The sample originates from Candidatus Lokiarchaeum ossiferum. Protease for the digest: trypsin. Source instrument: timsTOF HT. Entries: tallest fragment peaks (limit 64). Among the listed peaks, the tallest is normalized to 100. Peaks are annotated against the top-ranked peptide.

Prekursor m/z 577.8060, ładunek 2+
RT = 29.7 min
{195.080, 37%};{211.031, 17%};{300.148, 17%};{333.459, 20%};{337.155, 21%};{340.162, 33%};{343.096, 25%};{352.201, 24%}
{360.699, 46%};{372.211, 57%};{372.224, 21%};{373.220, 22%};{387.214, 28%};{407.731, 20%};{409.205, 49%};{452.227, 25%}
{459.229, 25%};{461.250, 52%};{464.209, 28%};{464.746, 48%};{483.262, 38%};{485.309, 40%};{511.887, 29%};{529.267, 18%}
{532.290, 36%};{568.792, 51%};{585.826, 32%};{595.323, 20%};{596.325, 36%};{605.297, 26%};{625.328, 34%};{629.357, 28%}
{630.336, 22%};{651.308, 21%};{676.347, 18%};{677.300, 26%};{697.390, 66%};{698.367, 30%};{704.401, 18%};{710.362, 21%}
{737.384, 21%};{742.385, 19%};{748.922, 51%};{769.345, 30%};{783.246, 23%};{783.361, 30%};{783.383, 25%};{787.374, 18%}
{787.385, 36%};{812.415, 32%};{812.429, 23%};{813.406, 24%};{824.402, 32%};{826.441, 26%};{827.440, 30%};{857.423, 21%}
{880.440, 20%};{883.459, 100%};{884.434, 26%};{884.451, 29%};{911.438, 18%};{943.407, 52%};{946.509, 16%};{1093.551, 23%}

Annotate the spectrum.
372.224  y_3
485.309  y_4
697.390  y_6
783.383  b_8
812.415  y_7
880.440  b_9
883.459  y_8

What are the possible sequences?
1) ASIADPDLPQK, near certain, 99%

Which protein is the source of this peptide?
NADPH dehydrogenase (NEF87_004721, A0ABY6I0U1), residues 318 to 328.